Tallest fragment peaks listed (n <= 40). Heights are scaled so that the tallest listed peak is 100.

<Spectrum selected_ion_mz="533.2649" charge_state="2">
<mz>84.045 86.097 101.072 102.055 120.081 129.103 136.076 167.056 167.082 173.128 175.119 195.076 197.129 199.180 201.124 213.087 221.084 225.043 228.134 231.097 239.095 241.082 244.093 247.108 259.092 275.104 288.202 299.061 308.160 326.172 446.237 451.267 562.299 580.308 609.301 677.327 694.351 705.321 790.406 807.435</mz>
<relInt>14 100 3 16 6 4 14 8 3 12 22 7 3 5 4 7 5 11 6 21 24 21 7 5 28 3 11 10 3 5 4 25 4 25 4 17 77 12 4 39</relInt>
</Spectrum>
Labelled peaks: 175.12 is y1 +R, 288.20 is y2 +L, 451.27 is y3 +Y, 580.31 is y4 +E, 694.35 is y5 +N, 807.44 is y6 +I, 259.09 is b2 +EE, 562.30 is y4-H2O, 677.33 is y5-NH3, 790.41 is y6-NH3, 241.08 is b2-H2O, 102.06 is a1, 231.10 is a2, 228.13 is internal-IN, 244.09 is internal-NE, 84.05 is E-H2O immonium, 86.10 is L/I immonium, 136.08 is Y immonium
Proposed sequence: EEINEYLR
ID confidence: very strong, 99%
Runners-up: none
Mods: none; Formula: C46H72N12O17; Calculated monoisotopic mass: 1064.5138 Da; Precursor error: +1.3 ppm; Explained intensity: 75%; Backbone bonds with an ion: 6 of 7

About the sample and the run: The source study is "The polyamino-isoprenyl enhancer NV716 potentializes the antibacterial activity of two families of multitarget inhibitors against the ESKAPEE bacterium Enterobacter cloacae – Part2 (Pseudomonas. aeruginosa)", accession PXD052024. Sampled organism(s): Pseudomonas aeruginosa BWHPSA046. Sample conditions: strain: PAO1; material: total cell lysate; extract: streptavidin enrichment of desthiobiotin-clicked proteins. Proteins were proteolysed with trypsin. The mass spectrometer was Q Exactive Plus. Fragment peaks have been charge-reduced to 1+ wherever their charge could be determined.